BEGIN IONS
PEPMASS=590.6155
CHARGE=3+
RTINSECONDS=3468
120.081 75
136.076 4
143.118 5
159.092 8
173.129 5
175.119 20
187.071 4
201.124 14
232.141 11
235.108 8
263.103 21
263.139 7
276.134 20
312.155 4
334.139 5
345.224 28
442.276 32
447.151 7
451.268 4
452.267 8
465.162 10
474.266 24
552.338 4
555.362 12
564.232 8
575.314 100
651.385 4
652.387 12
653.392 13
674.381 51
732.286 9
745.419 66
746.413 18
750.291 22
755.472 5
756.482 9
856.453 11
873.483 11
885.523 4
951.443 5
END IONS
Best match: FDSDVGEFQAVTELGR
Assignment confidence: 0.99
Could also be: -
Modifications: none
Chemical formula: C77H116N20O28
Calculated monoisotopic mass: 1768.8268 Da
Bond coverage: 12 of 15
Protein match: HLA class II histocompatibility antigen, DQ beta 2 chain (HLA-DQB2, P05538)
Location: 72-87
Taxon: Homo sapiens
Measured neutral mass: 1768.825 Da
Ions assigned:
120.08 → imm F
173.13 → VT-CO internal
175.12 → y1
187.07 → GE internal
201.12 → VT internal
232.14 → y2
235.11 → a2
263.10 → b2
276.13 → FQ internal
334.14 → GEF internal
345.22 → y3
447.15 → b4-H2O
465.16 → b4
474.27 → y4
564.23 → b5
575.31 → y5
674.38 → y6
732.29 → b7-H2O
745.42 → y7
750.29 → b7
856.45 → y8-NH3
873.48 → y8

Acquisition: The origin of the sample is Homo sapiens. Protease: trypsin. Fragmentation type: HCD.